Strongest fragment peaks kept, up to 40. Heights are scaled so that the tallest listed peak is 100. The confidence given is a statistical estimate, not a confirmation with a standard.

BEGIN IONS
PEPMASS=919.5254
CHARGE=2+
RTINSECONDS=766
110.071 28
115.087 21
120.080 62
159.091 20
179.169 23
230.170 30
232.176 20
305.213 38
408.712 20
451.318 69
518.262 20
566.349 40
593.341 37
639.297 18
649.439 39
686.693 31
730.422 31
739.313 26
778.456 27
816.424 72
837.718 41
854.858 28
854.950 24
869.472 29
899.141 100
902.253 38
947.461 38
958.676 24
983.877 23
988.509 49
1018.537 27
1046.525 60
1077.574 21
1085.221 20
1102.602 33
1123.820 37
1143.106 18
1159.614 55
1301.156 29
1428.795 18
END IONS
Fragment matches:
- 451.318: y_1
- 566.349: y_2
- 816.424: b_4
- 947.461: b_5
- 1046.525: b_6
- 1159.614: b_7
- 1428.795: y_9-H2O
- 1018.537: a_6
- 120.080: imm. F
- 305.213: whole tag
First choice: [+304.2071]-SYFNMVLIDK[+304.2071] (secure, 99%)
Calculated mass: 1837.0305 Da; Precursor mass error: +3.1 ppm; Explained intensity: 35%; Cleavages seen: 6 of 9; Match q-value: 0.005; Measured neutral mass: 1837.036 Da; Order not shown by the fragments: S1-N4

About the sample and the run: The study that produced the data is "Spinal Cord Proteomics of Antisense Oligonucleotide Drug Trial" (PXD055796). Taxon: Homo sapiens. Recorded for this sample: run type: fraction series; material: spinal cord tissue; extract: high-pH reversed-phase peptide fraction; fraction: 25. Proteolysis: trypsin. The measurements used Orbitrap Astral as the mass spectrometer and HCD for fragmentation.